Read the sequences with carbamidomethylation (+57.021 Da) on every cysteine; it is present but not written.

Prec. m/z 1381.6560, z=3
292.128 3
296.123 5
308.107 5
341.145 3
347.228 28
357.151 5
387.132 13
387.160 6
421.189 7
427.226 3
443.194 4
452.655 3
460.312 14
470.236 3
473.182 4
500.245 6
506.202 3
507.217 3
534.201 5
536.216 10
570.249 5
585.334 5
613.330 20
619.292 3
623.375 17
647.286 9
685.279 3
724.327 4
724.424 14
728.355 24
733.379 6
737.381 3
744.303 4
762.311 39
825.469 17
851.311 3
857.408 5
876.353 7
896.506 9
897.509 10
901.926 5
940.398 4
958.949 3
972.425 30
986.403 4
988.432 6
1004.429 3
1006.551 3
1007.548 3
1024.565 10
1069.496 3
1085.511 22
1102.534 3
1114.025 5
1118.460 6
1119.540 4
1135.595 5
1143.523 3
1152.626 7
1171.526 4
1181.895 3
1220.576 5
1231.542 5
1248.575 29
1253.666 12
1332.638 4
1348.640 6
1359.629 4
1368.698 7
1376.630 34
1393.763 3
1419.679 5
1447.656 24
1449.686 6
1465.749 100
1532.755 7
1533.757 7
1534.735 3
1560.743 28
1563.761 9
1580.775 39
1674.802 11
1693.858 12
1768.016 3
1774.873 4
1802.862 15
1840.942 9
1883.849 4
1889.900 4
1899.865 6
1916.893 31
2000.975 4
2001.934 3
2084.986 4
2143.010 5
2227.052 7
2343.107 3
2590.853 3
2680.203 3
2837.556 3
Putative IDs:
1) DRDLIDEDLYQALNQNPECFLDPDTQQATTYISLK (prob. 99%)
Formula: C179H276N46O65S; Theoretical neutral mass: 4141.9426 Da; Mass error: +0.9 ppm; Intensity explained: 85%; Bonds covered: 29 of 34; Protein match: Desmoplakin b (LOC115591463, A0A671W225); Residues: 3827-3861; Neutral mass: 4141.946 Da
Annotation:
y(3) +SLK: 347.228
y(4) +I: 460.312
y(5) +Y: 623.375
y(6) +T: 724.424
y(7) +T: 825.469
y(8) +A: 896.506
y(9) +Q: 1024.565
y(10) +Q: 1152.626
y(11) +T: 1253.666
y(12) +D: 1368.698
y(13) +P: 1465.749
y(13)++: 733.379
y(14) +D: 1580.775
y(15) +L: 1693.858
y(16) +F: 1840.942
y(17) +C: 2000.975
y(19) +PE: 2227.052
y(19)++: 1114.025
y(23)++: 1348.640
b(3) +DRD: 387.160
b(4) +L: 500.245
b(5) +I: 613.330
b(6) +D: 728.355
b(7) +E: 857.408
b(8) +D: 972.425
b(9) +L: 1085.511
b(10) +Y: 1248.575
b(11) +Q: 1376.630
b(12) +A: 1447.656
b(12)++: 724.327
b(13) +L: 1560.743
b(14) +N: 1674.802
b(15) +Q: 1802.862
b(15)++: 901.926
b(16) +N: 1916.893
b(16)++: 958.949
b(18) +PE: 2143.010
y(9)-H2O: 1006.551
y(9)-NH3: 1007.548
y(10)-NH3: 1135.595
y(14)-NH3: 1563.761
b(10)-NH3: 1231.542
b(16)-NH3: 1899.865
a(5): 585.334
a(10): 1220.576
a(12): 1419.679
a(13): 1532.755
YQ internal: 292.128
CF internal: 308.107
NPE internal: 341.145
NQN internal: 357.151
PEC internal: 387.132
CFL internal: 421.189
QALN internal: 427.226
LNQN internal: 470.236
PECF internal: 534.201
CFLD internal: 536.216
PDTQQ internal: 570.249
PECFL internal: 647.286
PECFLD internal: 762.311
y(8) M+1: 897.509
a(13) M+1: 1533.757

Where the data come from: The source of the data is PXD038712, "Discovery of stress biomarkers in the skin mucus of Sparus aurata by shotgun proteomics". Origin (species): Sparus aurata. Sample details: material: skin mucus; treatment: hypoxia. The proteins had been digested by trypsin. Data were collected on Q Exactive.